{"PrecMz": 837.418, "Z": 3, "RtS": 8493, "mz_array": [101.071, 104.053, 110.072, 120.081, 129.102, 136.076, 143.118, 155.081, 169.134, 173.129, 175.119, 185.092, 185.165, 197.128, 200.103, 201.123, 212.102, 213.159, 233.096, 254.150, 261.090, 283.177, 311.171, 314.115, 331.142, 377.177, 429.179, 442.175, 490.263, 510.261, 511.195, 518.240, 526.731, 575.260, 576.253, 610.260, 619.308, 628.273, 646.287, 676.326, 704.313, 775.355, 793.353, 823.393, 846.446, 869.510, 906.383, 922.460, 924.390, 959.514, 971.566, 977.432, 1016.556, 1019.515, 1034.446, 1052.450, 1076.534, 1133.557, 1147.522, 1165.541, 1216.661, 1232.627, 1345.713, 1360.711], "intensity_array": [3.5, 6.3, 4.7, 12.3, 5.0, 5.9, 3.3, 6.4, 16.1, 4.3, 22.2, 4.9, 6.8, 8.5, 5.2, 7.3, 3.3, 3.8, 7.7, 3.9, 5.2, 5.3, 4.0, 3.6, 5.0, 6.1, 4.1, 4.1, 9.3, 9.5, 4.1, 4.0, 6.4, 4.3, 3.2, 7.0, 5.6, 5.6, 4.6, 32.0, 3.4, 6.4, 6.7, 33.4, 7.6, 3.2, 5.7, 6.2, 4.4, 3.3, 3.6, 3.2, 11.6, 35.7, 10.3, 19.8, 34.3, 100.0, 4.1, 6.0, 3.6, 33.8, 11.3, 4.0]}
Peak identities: y1 at 175.119 | y3 at 377.177 | y4 at 490.263 | y5 at 619.308 | y6 at 676.326 | y7 at 823.393 | y8 at 922.460 | y9 at 1019.515 | y9++ at 510.261 | y10 at 1076.534 | y11 at 1133.557 | y12 at 1232.627 | y13 at 1345.713 | b2 at 261.090 | b6 at 646.287 | b7 at 793.353 | b8 at 924.390 | b10 at 1052.450 | b11 at 1165.541 | b3-H2O at 314.115 | b4-H2O at 442.175 | b6-H2O at 628.273 | b8-H2O at 906.383 | b9-H2O at 977.432 | b10-H2O at 1034.446 | b11-H2O at 1147.522 | a2 at 233.096 | GP internal at 155.081 | PV-CO internal at 169.134 | LS-CO internal at 173.129 | LV-CO internal at 185.165 | PV internal at 197.128 | AQ internal at 200.103 | LS internal at 201.123 | GGP internal at 212.102 | LV internal at 213.159 | GPV internal at 254.150 | VGGP internal at 311.171 | MAQ internal at 331.142 | imm. Q at 101.071 | imm. M at 104.053 | imm. F at 120.081
Likeliest peptide: EMAQSVFMAGILVGGPVFGELSDR
P(correct): 99%
PTMs: none; Formula: C111H176N28O34S2; Calculated monoisotopic mass: 2509.2345 Da; Share of listed intensity explained: 83%; Precursor neutral mass: 2509.232 Da

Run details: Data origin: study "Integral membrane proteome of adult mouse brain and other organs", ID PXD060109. Taxon: Mus musculus. Sample details: genotype: wild type; material: kidney; extract: integral membrane fraction (carbonate-extracted); time: adult. Protease for the digest: trypsin.